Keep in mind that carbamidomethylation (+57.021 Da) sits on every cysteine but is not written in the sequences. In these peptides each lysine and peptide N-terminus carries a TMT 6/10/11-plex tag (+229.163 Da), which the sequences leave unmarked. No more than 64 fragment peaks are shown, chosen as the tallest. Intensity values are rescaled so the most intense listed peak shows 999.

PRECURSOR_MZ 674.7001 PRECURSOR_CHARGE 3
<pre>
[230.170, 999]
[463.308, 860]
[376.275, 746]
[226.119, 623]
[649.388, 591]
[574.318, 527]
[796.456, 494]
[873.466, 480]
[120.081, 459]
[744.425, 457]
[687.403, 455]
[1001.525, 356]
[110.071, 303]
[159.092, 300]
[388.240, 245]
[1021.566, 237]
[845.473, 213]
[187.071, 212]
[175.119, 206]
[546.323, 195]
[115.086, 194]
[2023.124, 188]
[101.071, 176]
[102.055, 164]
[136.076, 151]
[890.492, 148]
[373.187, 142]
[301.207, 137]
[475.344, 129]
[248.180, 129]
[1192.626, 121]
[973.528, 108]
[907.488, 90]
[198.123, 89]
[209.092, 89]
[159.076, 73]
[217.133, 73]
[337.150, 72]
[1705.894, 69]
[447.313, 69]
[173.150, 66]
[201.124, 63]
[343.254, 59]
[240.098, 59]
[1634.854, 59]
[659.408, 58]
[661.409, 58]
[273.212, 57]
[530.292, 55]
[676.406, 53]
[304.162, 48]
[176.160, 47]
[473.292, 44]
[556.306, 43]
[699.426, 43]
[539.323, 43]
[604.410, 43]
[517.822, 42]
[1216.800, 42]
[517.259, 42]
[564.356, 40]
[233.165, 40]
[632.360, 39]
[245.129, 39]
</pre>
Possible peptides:
  ASWLGEQPQFWSK (prob. 0.99)
Explained intensity: 77%
Bonds covered: 11 of 12
Protein match: ETS-related transcription factor Elf-3 (ELF3, P78545)
Species: Homo sapiens
Measured neutral mass: 2021.078 Da
Order not fixed by the main ion series: P8-Q9
Peak assignments:
<pre>
[230.170, 999] (intact tag)
[463.308, 860] (y2)
[376.275, 746] (y1)
[226.119, 623] (int QP)
[649.388, 591] (y3)
[574.318, 527] (b3)
[796.456, 494] (y4)
[873.466, 480] (b6)
[120.081, 459] (Imm-F)
[744.425, 457] (b5)
[687.403, 455] (b4)
[1001.525, 356] (b7)
[110.071, 303] (unassigned)
[159.092, 300] (Imm-W)
[388.240, 245] (b2)
[1021.566, 237] (y6)
[845.473, 213] (a6)
[187.071, 212] (int GE)
[175.119, 206] (unassigned)
[546.323, 195] (a3)
[115.086, 194] (unassigned)
[2023.124, 188] (unassigned)
[101.071, 176] (Imm-Q)
[102.055, 164] (Imm-E)
[136.076, 151] (unassigned)
[890.492, 148] (unassigned)
[373.187, 142] (int PQF)
[301.207, 137] (b1)
[475.344, 129] (unassigned)
[248.180, 129] (unassigned)
[1192.626, 121] (unassigned)
[973.528, 108] (a7)
[907.488, 90] (y5-17)
[198.123, 89] (int QP-28)
[209.092, 89] (unassigned)
[159.076, 73] (int GE-28)
[217.133, 73] (unassigned)
[337.150, 72] (unassigned)
[1705.894, 69] (unassigned)
[447.313, 69] (unassigned)
[173.150, 66] (unassigned)
[201.124, 63] (unassigned)
[343.254, 59] (unassigned)
[240.098, 59] (unassigned)
[1634.854, 59] (y11)
[659.408, 58] (a4)
[661.409, 58] (unassigned)
[273.212, 57] (a1)
[530.292, 55] (unassigned)
[676.406, 53] (unassigned)
[304.162, 48] (unassigned)
[176.160, 47] (unassigned)
[473.292, 44] (unassigned)
[556.306, 43] (b3-18)
[699.426, 43] (unassigned)
[539.323, 43] (unassigned)
[604.410, 43] (unassigned)
[517.822, 42] (unassigned)
[1216.800, 42] (unassigned)
[517.259, 42] (unassigned)
[564.356, 40] (unassigned)
[233.165, 40] (unassigned)
[632.360, 39] (y3-17)
[245.129, 39] (unassigned)
</pre>

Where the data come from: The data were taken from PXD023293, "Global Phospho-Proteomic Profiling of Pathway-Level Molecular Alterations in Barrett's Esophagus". The sample under study is from Homo sapiens. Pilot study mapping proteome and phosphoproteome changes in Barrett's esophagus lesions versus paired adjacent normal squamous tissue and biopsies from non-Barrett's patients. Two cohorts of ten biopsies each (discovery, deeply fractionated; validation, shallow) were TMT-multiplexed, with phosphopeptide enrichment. Sample conditions: material: esophageal biopsy; multiplexed: Barrett's esophagus, paired adjacent normal and non-Barrett's control biopsies. Proteolysis was carried out with trypsin. Source instrument: Q Exactive HF-X. Fragment m/z values are singly charged equivalents where a charge could be assigned, and as recorded otherwise.